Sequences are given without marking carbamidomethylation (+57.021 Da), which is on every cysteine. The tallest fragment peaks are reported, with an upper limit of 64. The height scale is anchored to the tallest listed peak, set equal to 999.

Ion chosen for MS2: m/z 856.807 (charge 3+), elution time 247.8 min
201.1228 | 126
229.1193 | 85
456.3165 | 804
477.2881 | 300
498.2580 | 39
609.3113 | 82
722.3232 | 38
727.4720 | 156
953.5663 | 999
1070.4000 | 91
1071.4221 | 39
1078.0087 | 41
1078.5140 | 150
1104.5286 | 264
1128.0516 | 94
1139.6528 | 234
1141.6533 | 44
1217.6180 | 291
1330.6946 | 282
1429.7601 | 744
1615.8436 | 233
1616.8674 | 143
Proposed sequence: DLSFSSRPVDLLVWPETAVPVLK
Certainty: strong
Modifications: none
Elemental formula: C120H190N28O34
Calculated monoisotopic mass: 2567.3999 Da
Backbone bonds with an ion: 8 of 22
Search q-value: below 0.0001
Protein match: Apolipoprotein N-acyltransferase (lnt, Q88DN4)
Protein positions: 254-276
Interpreted peaks:
* 201.1228 = a2+
* 229.1193 = b2+
* 456.3165 = y4+
* 477.2881 = y9++
* 498.2580 = PETAV internal
* 609.3113 = b11++
* 727.4720 = y7+
* 953.5663 = y9+
* 1104.5286 = b10+
* 1139.6528 = y10+
* 1217.6180 = b11+
* 1330.6946 = b12+
* 1429.7601 = b13+
* 1615.8436 = b14+

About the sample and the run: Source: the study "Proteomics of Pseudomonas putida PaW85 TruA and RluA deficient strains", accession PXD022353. The sample analysed here came from Pseudomonas putida KT2440. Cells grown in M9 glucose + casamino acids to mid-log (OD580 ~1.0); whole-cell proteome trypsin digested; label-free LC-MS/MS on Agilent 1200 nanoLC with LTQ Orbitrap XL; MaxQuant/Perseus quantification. Recorded for this sample: strain: PaW85 (KT2440 isogenic); material: whole cells; genotype: rluA deletion; medium: M9 glucose + casamino acids; time: mid-log phase. Cleavage enzyme: trypsin. The mass spectrometer used for acquisition was LTQ Orbitrap XL.